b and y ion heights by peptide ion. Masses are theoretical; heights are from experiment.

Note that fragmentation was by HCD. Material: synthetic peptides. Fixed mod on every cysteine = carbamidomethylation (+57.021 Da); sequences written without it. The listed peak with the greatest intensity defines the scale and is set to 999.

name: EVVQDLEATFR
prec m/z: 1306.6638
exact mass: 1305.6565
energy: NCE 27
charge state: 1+
m/z интенсивность отнесение
175.119 145 y1
494.272 387 y4
571.272 49 b5
623.315 62 y5
736.399 999 y6
813.399 78 b7
1177.621 121 y10

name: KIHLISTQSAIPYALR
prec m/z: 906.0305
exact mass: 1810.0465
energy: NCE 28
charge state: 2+
m/z интенсивность отнесение
175.119 100 y1
242.186 22 b2
288.203 31 y2
359.240 34 y3
379.245 227 b3
492.329 353 b4
522.303 14 y4
605.413 405 b5
619.356 681 y5
692.445 114 b6
716.912 11 y13^2+
732.440 98 y6
785.441 999 y14^2+
793.493 72 b7
803.477 115 y7
841.983 131 y15^2+
890.509 220 y8
921.552 107 b8
1008.584 46 b9
1018.568 161 y9
1079.621 89 b10
1119.616 211 y10
1192.705 317 b11
1206.648 868 y11
1319.732 569 y12
1432.816 239 y13
1452.821 12 b13
1569.875 43 y14
1636.942 12 b15

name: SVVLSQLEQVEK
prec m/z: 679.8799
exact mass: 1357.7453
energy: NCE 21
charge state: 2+
m/z интенсивность отнесение
147.113 164 y1
187.108 446 b2
276.155 169 y2
286.176 817 b3
373.208 10 y6^2+
375.224 134 y3
399.260 361 b4
437.237 5 y7^2+
480.753 35 y8^2+
486.292 118 b5
503.282 181 y4
537.295 135 y9^2+
586.830 751 y10^2+
614.351 76 b6
632.325 286 y5
636.364 19 y11^2+
727.435 134 b7
745.409 271 y6
856.477 92 b8
873.468 283 y7
960.500 999 y8
984.536 67 b9
1073.584 635 y9
1083.604 104 b10
1172.652 320 y10
1212.647 100 b11